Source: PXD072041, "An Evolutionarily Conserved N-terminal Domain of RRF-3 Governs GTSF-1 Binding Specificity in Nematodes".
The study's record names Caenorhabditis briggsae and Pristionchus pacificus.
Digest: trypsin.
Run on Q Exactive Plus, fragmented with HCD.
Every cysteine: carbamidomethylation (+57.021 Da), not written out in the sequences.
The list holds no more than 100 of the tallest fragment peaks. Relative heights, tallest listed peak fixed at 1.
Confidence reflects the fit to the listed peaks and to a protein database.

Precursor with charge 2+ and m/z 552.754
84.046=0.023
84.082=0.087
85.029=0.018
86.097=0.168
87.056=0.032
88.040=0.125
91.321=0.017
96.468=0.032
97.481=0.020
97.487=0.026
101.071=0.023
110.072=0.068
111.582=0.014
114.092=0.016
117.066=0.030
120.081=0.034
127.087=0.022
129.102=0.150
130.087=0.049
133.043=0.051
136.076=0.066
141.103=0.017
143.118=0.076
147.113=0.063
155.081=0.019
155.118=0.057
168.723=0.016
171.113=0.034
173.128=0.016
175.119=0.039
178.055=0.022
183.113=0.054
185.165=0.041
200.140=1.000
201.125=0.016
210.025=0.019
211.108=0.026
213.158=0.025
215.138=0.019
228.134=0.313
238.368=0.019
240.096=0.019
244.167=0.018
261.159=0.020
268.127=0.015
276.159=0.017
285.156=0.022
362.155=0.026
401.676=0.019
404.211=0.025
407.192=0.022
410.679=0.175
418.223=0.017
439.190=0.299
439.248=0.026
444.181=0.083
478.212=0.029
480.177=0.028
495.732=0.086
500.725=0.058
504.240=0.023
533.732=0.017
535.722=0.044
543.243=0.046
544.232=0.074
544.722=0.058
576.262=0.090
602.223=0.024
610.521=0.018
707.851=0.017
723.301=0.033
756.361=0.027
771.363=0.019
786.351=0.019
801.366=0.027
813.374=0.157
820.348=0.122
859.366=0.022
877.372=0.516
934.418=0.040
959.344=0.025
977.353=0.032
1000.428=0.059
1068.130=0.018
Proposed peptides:
#1 NIGPM(ox)GDQEK (confidence 0.99)
Calculated monoisotopic mass: 1103.4917 Da
Intensity explained: 70%
Bonds covered: 8 of 9
Protein's organism: Pristionchus pacificus
Order not shown by the fragments: G6-D7
Matched peaks:
mz,ion
200.14,a2
877.37,y8
228.13,b2
439.19,y8(2+)
410.68,y7(2+)
86.10,immonium L/I
813.37,y8-64
129.10,y1-18
88.04,immonium D
820.35,y7
576.26,y5
84.08,immonium K-17
495.73,y9(2+)
143.12,int. IG-28
147.11,y1
130.09,y1-17
171.11,int. IG
723.30,y6
87.06,a1
211.11,b2-17
362.16,y6(2+)
404.21,y3
84.05,immonium E-18
101.07,immonium Q
127.09,int. GP-28
859.37,y8-18
407.19,y8-64(2+)
285.16,b3
155.08,int. GP
401.68,y7-18(2+)
276.16,y2
268.13,b3-17